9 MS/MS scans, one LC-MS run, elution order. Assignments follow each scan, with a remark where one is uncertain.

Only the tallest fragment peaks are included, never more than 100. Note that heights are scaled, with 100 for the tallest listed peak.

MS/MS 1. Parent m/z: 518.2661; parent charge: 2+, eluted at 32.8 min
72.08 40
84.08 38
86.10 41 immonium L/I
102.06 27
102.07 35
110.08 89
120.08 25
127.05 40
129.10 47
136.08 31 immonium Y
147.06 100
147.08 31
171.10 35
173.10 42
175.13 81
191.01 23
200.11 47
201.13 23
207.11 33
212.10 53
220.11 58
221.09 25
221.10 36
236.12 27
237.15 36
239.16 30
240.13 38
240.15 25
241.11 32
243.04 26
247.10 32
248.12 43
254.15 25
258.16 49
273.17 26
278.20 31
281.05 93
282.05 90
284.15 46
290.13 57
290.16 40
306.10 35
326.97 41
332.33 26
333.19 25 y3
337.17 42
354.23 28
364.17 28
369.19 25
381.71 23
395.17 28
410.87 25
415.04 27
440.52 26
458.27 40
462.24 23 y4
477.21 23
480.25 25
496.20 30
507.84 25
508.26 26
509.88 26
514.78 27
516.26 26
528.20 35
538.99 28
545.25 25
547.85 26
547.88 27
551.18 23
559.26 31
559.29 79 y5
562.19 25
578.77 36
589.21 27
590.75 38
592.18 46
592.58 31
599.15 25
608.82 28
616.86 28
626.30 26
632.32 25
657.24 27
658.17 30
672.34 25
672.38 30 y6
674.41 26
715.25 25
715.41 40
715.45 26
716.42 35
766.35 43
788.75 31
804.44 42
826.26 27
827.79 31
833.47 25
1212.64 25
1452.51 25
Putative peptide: AYELPEASR
Confidence in the match: strong, 90%

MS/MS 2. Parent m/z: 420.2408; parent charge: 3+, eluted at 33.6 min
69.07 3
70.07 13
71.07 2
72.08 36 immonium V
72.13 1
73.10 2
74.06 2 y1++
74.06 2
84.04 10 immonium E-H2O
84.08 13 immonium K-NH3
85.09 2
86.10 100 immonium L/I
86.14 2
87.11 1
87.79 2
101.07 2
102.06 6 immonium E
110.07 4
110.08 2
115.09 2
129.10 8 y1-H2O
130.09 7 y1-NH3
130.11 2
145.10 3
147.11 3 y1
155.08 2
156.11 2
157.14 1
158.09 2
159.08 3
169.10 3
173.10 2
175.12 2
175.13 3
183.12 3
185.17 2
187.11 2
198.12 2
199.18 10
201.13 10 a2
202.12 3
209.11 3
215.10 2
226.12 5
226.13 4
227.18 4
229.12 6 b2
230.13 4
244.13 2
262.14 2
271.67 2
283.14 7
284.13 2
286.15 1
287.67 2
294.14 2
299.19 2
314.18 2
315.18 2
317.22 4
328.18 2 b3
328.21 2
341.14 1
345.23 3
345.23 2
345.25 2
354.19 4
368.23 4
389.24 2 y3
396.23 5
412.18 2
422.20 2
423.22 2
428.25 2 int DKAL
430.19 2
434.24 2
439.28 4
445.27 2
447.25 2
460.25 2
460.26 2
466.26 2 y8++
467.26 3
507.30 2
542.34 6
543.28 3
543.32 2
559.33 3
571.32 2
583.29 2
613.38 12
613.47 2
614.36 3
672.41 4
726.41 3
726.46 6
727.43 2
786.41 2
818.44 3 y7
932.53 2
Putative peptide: VEVLDDKALEK
Confidence in the match: moderate, 70%

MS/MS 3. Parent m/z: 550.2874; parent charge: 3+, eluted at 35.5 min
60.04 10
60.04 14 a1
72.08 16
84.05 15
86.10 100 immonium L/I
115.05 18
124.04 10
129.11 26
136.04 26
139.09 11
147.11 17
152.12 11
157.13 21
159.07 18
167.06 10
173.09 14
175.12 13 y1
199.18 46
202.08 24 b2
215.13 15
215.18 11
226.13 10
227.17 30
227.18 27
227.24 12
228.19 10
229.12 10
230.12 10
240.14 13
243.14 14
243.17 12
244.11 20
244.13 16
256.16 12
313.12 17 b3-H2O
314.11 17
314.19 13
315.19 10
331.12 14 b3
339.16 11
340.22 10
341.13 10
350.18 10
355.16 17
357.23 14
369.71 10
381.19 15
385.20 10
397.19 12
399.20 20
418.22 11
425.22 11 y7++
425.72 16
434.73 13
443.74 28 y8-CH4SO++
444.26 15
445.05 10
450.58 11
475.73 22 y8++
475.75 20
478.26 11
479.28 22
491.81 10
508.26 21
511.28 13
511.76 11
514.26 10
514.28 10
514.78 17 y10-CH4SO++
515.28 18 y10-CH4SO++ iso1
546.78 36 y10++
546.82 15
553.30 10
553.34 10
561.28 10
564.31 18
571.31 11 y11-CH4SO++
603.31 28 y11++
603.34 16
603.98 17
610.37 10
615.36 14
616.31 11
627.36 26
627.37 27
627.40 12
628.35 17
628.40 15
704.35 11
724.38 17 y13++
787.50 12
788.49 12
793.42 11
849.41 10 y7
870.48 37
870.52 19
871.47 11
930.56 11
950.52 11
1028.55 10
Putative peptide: SNEILAATGIDKNM(+15.99)R
Confidence in the match: very strong, 99%

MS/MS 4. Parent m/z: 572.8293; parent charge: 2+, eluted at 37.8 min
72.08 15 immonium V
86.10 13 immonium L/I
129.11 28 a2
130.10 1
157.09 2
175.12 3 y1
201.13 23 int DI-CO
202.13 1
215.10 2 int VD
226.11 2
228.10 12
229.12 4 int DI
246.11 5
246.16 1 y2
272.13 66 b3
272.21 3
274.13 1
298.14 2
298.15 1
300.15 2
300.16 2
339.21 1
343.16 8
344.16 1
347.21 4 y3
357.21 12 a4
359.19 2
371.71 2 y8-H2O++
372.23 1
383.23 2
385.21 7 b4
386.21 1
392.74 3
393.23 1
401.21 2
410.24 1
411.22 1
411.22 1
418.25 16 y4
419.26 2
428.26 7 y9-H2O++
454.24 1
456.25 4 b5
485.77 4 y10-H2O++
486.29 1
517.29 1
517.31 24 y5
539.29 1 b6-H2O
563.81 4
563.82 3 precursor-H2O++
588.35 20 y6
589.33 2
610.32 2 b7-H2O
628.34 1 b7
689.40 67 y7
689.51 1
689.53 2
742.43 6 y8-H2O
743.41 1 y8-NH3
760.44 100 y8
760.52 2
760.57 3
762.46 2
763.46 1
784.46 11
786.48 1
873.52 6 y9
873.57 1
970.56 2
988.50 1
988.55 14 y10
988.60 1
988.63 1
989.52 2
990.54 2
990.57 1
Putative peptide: GVDIATAVATAR
Confidence in the match: very strong, 99%

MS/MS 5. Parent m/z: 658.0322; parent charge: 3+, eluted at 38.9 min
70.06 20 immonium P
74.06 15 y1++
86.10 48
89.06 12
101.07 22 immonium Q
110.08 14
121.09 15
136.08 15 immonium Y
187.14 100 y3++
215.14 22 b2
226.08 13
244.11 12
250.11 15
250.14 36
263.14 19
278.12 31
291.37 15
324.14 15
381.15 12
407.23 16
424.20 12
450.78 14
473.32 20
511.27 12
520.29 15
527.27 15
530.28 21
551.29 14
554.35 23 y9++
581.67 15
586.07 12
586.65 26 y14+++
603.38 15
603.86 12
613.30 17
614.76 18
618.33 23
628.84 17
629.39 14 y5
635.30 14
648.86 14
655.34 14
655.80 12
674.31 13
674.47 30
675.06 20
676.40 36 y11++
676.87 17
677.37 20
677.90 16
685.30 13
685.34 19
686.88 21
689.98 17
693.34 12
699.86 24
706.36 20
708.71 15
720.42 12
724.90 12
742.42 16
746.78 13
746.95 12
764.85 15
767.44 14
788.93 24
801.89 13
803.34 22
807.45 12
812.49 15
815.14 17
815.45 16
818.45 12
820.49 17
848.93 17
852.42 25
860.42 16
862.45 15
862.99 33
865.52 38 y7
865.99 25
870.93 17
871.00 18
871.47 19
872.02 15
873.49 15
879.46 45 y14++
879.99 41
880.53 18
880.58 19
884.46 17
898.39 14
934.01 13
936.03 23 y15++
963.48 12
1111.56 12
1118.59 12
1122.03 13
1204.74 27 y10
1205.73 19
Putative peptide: TLENYFPNKVHQQLIK
Confidence in the match: strong, 95%

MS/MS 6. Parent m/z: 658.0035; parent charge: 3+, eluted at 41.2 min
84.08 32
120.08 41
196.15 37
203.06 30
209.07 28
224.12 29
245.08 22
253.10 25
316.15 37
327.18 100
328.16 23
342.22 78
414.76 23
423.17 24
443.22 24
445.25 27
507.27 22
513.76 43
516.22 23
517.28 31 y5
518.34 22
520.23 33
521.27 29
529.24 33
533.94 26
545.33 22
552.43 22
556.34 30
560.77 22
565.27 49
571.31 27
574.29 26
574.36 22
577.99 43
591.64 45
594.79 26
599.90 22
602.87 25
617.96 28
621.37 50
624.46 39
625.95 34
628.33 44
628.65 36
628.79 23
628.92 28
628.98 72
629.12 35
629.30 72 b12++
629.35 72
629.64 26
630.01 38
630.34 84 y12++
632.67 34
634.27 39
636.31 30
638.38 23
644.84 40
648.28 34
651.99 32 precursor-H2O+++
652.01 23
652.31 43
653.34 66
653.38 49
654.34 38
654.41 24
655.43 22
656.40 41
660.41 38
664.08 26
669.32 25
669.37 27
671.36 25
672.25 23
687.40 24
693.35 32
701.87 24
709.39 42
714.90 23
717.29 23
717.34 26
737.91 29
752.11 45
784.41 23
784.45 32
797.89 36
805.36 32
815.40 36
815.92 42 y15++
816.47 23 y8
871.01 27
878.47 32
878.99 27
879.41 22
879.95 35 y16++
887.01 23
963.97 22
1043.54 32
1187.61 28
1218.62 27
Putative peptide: AAAQHAYERGTTVVVDAGR
Confidence in the match: very weak, 35%

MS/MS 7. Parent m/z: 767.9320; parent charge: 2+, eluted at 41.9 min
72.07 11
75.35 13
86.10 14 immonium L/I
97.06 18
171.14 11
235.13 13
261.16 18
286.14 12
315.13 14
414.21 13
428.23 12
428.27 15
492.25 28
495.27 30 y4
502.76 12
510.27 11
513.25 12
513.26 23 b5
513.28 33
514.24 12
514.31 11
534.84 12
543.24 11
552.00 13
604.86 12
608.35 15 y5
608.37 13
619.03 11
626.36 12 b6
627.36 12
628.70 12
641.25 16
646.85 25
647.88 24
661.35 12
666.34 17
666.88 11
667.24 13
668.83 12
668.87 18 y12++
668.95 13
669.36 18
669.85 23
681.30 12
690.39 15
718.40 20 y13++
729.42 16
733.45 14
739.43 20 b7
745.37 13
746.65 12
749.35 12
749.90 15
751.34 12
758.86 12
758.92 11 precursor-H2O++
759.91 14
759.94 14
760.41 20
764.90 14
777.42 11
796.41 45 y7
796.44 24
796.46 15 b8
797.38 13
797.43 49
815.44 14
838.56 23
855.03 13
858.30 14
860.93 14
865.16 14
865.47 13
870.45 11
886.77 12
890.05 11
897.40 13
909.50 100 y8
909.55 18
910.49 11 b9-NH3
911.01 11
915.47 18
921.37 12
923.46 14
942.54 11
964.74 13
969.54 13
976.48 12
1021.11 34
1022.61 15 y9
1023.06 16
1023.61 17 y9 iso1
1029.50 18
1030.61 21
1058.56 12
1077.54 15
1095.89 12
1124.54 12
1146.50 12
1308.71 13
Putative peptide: VVENAIIGMLPHNK
Confidence in the match: very strong, 99%

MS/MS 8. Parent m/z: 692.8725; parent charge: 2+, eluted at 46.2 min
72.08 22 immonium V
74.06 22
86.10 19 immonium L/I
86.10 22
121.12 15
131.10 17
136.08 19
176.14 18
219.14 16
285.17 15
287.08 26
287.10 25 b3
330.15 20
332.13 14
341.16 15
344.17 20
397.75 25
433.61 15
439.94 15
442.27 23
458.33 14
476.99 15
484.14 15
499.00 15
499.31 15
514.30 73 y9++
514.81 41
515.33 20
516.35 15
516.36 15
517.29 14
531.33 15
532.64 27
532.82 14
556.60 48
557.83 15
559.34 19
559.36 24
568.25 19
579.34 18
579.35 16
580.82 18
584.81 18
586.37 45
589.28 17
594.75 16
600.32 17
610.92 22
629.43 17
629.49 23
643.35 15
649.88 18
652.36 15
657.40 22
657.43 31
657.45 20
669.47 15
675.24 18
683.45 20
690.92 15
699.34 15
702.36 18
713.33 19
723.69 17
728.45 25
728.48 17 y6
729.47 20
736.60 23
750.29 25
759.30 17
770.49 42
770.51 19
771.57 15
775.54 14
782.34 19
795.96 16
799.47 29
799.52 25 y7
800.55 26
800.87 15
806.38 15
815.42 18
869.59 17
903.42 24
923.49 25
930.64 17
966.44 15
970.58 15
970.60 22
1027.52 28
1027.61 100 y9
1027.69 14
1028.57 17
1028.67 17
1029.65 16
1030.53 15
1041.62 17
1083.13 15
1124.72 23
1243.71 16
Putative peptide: GDNAPMAVIELVR
Confidence in the match: strong, 90%

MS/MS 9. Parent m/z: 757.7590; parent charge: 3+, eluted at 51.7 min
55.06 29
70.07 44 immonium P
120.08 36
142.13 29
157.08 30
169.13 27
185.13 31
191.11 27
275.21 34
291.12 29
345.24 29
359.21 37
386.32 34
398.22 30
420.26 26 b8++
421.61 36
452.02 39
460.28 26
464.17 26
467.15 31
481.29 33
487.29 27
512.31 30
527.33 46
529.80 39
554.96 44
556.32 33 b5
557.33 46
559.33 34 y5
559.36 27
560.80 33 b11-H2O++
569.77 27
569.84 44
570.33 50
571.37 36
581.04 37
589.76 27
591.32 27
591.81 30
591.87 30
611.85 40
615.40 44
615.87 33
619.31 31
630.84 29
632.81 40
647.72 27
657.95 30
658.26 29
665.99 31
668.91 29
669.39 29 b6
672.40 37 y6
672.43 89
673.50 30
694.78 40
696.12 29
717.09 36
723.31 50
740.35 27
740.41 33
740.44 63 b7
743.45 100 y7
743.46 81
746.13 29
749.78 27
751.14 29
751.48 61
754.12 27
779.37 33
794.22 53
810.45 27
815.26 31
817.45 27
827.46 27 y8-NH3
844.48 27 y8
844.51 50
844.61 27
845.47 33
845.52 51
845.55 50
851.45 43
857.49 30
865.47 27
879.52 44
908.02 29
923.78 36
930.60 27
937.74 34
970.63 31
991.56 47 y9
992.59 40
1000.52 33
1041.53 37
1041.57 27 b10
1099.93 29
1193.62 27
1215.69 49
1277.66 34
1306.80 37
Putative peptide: KNLAELAVSDPAAFTALVDVAR
Confidence in the match: strong, 90%

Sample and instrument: Sample species: Mycolicibacterium smegmatis MKD8. Cells at OD600 0.8 were lysed by sonication and subjected to HaloTag magnetic bead pull-down, then on-bead trypsin digestion and STAGE-tip desalting. NanoLC C18 40 min gradient on a Synapt XS, ESI+ ion mobility DDA (HDDDA). The sample: material: cell lysate; genotype: N-terminally truncated FtsK-HaloTag (sFtsK-HT); time: exponential phase (OD600 about 0.8); extract: HaloTag affinity pull-down, on-bead tryptic digest. Digestion of the proteins employed trypsin. Mass spectrometer used: Synapt XS.